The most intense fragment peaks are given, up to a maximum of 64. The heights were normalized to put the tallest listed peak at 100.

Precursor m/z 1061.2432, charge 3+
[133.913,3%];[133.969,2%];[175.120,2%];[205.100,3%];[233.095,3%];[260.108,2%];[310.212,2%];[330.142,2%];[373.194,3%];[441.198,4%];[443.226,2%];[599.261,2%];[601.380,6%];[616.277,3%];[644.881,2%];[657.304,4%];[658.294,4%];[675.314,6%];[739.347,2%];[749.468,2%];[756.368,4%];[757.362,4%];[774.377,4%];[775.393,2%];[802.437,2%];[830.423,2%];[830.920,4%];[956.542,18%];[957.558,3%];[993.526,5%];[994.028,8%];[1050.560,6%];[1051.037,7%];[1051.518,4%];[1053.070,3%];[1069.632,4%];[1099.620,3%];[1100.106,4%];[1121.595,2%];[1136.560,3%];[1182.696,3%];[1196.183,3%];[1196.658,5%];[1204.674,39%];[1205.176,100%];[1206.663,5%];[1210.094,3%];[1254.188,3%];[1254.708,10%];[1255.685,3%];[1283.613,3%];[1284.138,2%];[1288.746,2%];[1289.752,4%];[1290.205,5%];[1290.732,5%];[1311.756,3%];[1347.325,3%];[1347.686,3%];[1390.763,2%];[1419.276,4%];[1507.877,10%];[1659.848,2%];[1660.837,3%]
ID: TMLGSNAVPIVLPIGDEADFRGIVDLAKNR
ID confidence: 0.90
Formula: C140H233N39O43S; Theoretical neutral mass: 3180.6965 Da; Error: +3.5 ppm; Intensity explained: 57%; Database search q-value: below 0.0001; Source protein: Elongation factor G (fusA, F0REZ0); Residues: 164-193; Observed mass: 3180.708 Da
Peak annotations:
m/z 175.120: y1
m/z 601.380: y5
m/z 1288.746: y11
m/z 644.881: y11(2+)
m/z 802.437: y14(2+)
m/z 993.526: y18(2+)
m/z 1099.620: y20(2+)
m/z 1204.674: y22(2+)
m/z 1254.188: y23(2+)
m/z 233.095: b2
m/z 675.314: b7
m/z 774.377: b8
m/z 1196.658: b12
m/z 1347.686: b26(2+)
m/z 657.304: b7-H2O
m/z 658.294: b7-NH3
m/z 756.368: b8-H2O
m/z 757.362: b8-NH3
m/z 205.100: a2
m/z 310.212: int(VPI)
m/z 330.142: int(GSNA)
m/z 994.028: y18(2+)+i
m/z 1205.176: y22(2+)+i
Another precursor seems to contribute: QMIDQPVELLPGVESVLQK (2+), giving b2 260.108, b3 373.194, b5 616.277, y9 956.542, y10 1069.632, y12 1311.756, y14 1507.877

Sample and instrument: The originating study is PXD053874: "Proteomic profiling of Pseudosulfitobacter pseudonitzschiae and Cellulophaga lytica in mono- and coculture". Species listed for the study: Cellulophaga lytica and Pseudosulfitobacter pseudonitzschiae. Conditions of this sample: material: cells from agar colonies; medium: RMAR agar (1.2% agar). Proteins were subjected to digestion with trypsin. Recorded with HCD fragmentation (instrument: Orbitrap Exploris 480).